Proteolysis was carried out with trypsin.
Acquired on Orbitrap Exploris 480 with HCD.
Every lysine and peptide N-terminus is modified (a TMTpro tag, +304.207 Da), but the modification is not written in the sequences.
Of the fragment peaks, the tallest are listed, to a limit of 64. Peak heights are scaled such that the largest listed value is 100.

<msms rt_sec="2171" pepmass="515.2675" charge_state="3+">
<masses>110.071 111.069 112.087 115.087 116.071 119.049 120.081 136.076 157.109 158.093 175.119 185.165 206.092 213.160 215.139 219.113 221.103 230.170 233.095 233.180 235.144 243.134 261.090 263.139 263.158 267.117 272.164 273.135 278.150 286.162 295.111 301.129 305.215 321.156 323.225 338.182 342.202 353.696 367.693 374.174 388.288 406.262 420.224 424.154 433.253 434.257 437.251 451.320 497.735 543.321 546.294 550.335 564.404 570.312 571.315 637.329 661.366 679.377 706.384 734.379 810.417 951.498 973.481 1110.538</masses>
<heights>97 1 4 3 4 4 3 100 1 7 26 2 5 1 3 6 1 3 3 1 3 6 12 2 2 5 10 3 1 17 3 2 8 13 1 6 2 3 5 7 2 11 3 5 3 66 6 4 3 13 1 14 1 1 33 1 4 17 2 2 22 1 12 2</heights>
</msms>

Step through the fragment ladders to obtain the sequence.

The uncharged mass of the precursor at m/z 515.2675 (3+) is 1542.781 Da.

Beginning at water plus a proton (19.018), read the y ions from the C-terminus:
y1 175.119: +156.101 = R
y2 338.182: +163.063 = Y
y3 437.251: +99.069 = V
y4 550.335: +113.084 = L/I
y5 679.377: +129.042 = E
y6 810.417: +131.040 = M
y7 973.481: +163.064 = Y
y8 1110.538: +137.057 = H
From the last y ion up to MH+: 433.25 = E with the terminal +304.21

b series, reading in from the N-terminus, initial value a proton (1.007):
b1 434.257: +433.250 = E with the terminal +304.21
b2 571.315: +137.058 = H
b3 734.379: +163.064 = Y

This spectrum was matched to EHYMELVYR, which has a computed mass of 1542.783 Da. Caveat: nothing in these steps tells L from I.

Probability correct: 0.99
Matched peaks: 175.119 -> y1 | 338.182 -> y2 | 437.251 -> y3 | 550.335 -> y4 | 679.377 -> y5 | 810.417 -> y6 | 973.481 -> y7 | 1110.538 -> y8 | 434.257 -> b1 | 571.315 -> b2 | 286.162 -> b2++ | 734.379 -> b3 | 367.693 -> b3++ | 497.735 -> b5++ | 157.109 -> y1-H2O | 158.093 -> y1-NH3 | 321.156 -> y2-NH3 | 420.224 -> y3-NH3 | 661.366 -> y5-H2O | 406.262 -> a1 | 543.321 -> a2 | 706.384 -> a3 | 185.165 -> int LV-CO | 213.160 -> int LV | 215.139 -> int EL-CO | 233.095 -> int ME-CO | 235.144 -> int VY-CO | 243.134 -> int EL | 261.090 -> int ME | 263.139 -> int VY | 267.117 -> int YM-CO | 273.135 -> int HY-CO | 295.111 -> int YM | 301.129 -> int HY | 342.202 -> int ELV | 374.174 -> int MEL | 424.154 -> int YME | 110.071 -> H immonium | 112.087 -> R-NH3 immonium | 136.076 -> Y immonium | 305.215 -> tag ion